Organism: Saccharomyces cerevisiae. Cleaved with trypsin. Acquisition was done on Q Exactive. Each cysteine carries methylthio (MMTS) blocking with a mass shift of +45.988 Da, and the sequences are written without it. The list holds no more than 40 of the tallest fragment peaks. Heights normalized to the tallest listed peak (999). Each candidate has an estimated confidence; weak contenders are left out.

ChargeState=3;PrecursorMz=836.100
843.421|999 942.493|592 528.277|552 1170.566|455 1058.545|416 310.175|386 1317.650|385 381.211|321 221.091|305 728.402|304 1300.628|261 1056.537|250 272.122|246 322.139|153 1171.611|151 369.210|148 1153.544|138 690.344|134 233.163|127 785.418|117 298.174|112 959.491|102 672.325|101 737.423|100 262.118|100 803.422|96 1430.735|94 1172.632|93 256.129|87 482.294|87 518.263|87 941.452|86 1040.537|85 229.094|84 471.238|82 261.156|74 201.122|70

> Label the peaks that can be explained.
310.175 = y2 | 381.211 = y3 | 528.277 = y4 | 728.402 = y6 | 843.421 = y7 | 942.493 = y8 | 1056.537 = y9 | 1170.566 = y10 | 1317.650 = y11 | 1430.735 = y12 | 221.091 = b2 | 322.139 = b3 | 518.263 = b5 | 690.344 = b7 | 803.422 = b8 | 256.129 = y4-NH3^2 | 1153.544 = y10-NH3 | 1300.628 = y11-NH3 | 672.325 = b7-H2O | 785.418 = b8-H2O | 959.491 = b10-H2O | 1058.545 = b11-H2O | 201.122 = int VT | 229.094 = int NN | 262.118 = int FN | 298.174 = int TPV | 369.210 = int PVTA | 482.294 = int PVTAI

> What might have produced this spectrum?
YGTPVTAISSVLFNNVDSIFAYK
How sure: 99%

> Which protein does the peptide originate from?
Sulfite reductase [NADPH] flavoprotein component (MET10, P39692), residues 22 to 44.

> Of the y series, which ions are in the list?
y2, y3, y4, y6, y7, y8, y9, y10, y11 and y12.

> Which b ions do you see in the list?
b2, b3, b5, b7 and b8.